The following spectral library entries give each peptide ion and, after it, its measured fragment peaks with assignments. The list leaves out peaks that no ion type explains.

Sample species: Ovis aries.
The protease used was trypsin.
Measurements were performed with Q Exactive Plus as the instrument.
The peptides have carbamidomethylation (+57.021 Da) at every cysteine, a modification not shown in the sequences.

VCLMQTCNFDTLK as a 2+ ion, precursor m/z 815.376
120.081 29 F immonium
129.102 92 y1-H2O
130.086 17 y1-NH3
133.043 23 C(cam) immonium
147.113 25 y1
232.111 21 a2
260.106 100 b2
260.197 10 y2
361.245 14 y3
373.190 42 b3
405.162 9 CLM internal
476.273 17 y4
623.337 13 y5
737.378 11 y6
897.415 22 y7
998.459 37 y8
1109.497 28 y9-NH3
1126.525 27 y9
1257.564 29 y10
1370.646 18 y11
Confidence: confident